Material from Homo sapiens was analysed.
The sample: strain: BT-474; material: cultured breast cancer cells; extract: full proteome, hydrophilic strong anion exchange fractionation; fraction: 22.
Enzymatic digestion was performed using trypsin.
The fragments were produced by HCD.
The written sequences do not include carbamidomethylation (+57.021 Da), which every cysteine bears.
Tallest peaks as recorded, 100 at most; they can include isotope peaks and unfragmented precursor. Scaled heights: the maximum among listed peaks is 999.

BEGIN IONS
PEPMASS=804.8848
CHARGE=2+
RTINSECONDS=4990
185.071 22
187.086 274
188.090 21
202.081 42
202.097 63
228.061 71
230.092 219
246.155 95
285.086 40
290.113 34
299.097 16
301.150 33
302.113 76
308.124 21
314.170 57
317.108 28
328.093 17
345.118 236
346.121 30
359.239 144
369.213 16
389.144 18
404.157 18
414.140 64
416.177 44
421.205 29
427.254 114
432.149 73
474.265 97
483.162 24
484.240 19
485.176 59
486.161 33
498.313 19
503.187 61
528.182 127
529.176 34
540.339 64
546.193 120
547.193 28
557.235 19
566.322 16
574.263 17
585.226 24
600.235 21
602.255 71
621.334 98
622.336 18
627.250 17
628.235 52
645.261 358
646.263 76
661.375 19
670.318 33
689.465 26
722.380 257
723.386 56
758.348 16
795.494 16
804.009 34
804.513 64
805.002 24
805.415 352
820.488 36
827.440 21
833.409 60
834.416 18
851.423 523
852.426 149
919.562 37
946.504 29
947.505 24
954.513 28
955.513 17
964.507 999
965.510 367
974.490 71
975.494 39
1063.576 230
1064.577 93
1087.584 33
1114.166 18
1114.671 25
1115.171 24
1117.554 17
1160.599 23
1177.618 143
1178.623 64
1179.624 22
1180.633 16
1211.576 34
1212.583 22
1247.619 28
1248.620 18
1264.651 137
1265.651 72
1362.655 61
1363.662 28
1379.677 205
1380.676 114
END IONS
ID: [Carbamyl]-WDSNVIETFDIAR (firm, 99%)
Modifications: carbamylation on the N-terminus; Calculated monoisotopic mass: 1607.7580 Da; Matched intensity: 72%; Protein match: START domain-containing protein 10 (STARD10, Q9Y365); Taxon: Homo sapiens; Neutral mass: 1607.755 Da; Residues whose order the peaks leave open: A12-R13
Assignments: 964.51: y8; 851.42: y7; 965.51: y8 M+1; 645.26: b5; 722.38: y6; 345.12: b2; 1063.58: y9; 230.09: b1; 1379.68: y12; 852.43: y7 M+1; 359.24: y3; 1177.62: y10; 1264.65: y11; 528.18: b4-H2O; 546.19: b4; 1380.68: y12 M+1; 621.33: y5; 474.27: y4; 246.16: y2; 1064.58: y9 M+1; 646.26: b5 M+1; 432.15: b3; 1265.65: y11 M+1; 414.14: b3-H2O; 1178.62: y10 M+1; 202.10: a1; 1362.66: y12-NH3; 833.41: y7-H2O; 723.39: y6 M+1; 628.24: b5-NH3; 416.18: internal-DSNV; 202.08: internal-SN; 301.15: internal-SNV; 346.12: b2 M+1; 946.50: y8-H2O; 1247.62: y11-NH3; 547.19: b4 M+1; 1363.66: y12-NH3 M+1; 317.11: internal-DSN; 947.51: y8-H2O M+1; 1160.60: y10-NH3; 1179.62: y10 M+2; 834.42: y7-H2O M+1; 622.34: y5 M+1; 1248.62: y11-NH3 M+1; 404.16: a3; 627.25: b5-H2O; 758.35: b6; 299.10: internal-DSN-H2O; 1180.63: y10 M+3